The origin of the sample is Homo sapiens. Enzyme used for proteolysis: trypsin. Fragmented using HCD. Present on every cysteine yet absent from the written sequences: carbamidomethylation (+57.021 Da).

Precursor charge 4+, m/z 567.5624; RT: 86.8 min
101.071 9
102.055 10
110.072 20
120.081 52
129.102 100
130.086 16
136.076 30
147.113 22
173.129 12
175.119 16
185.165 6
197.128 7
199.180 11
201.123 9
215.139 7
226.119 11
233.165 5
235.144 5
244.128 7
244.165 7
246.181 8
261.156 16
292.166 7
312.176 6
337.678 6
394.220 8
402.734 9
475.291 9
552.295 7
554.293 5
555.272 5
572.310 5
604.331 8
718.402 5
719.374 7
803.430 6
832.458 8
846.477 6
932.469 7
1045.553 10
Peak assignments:
y1	147.113
y2	261.156
y4	475.291
y5	604.331
y7	803.430
y8	932.469
y9	1045.553
y12++	718.402
b5	572.310
b6	719.374
b7	832.458
y1-H2O	129.102
y1-NH3	130.086
y2-NH3	244.128
b5-H2O	554.293
b5-NH3	555.272
internal-TL-H2O	197.128
internal-TL	215.139
internal-YK	292.166
imm. Q	101.071
imm. E	102.055
imm. F	120.081
imm. Y	136.076
Best hit: KAKEDFLVYKLEAQETLNK
Probability correct: 0.99
Modifications: none
Theoretical neutral mass: 2266.2209 Da
Error: -0.2 ppm
Bond coverage: 10 of 18
Taxon: Homo sapiens
Observed mass: 2266.220 Da
Order taken from the database: K1-D5, V8-K10, A13-Q14, T16-L17